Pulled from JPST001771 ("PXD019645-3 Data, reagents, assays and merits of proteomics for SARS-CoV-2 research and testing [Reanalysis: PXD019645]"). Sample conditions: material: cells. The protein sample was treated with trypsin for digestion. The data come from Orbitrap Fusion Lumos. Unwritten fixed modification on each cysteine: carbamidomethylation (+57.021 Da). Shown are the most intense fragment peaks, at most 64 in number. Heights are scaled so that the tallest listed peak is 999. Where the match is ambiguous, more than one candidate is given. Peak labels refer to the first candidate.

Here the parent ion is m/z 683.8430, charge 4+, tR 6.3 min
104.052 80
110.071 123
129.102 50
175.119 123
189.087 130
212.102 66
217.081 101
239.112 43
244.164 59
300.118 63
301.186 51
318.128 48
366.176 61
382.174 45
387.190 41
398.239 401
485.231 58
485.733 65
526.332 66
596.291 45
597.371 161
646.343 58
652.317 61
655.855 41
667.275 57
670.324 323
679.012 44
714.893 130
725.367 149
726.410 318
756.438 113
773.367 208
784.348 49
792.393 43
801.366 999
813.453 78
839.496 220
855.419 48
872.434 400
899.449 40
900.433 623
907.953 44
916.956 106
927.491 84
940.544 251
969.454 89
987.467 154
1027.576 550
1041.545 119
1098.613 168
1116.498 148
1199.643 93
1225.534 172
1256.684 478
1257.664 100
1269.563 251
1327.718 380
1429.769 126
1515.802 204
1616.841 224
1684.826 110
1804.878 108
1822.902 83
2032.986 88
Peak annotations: imm(M) = 104.052, y1-18 = 129.102, int(TS) = 189.087, int(SE) = 217.081, y2 = 244.164, int(SET-18) = 300.118, y3 = 301.186, int(SET) = 318.128, y4 = 398.239, b9-18^2 = 485.231, b9-18^2+i = 485.733, y5 = 526.332, y6 = 597.371, b6-18 = 652.317, y14-17^2 = 655.855, b6 = 670.324, y15^2 = 714.893, y7 = 726.410, a7 = 773.367, b7-17 = 784.348, b7 = 801.366, y8 = 839.496, a8 = 872.434, b8 = 900.433, y19-18^2 = 907.953, y19^2 = 916.956, y9 = 940.544, b9-18 = 969.454, b9 = 987.467, y10 = 1027.576, y11 = 1098.613, b10 = 1116.498, y13 = 1256.684, y14 = 1327.718, y16 = 1515.802, y17 = 1616.841
Interpretation: NQRPSSMVSETSTAGTASTLEAKPGPK
Estimated probability: 0.99
Monoisotopic mass: 2731.3447 Da; Error: -0.6 ppm; Share of listed intensity explained: 75%; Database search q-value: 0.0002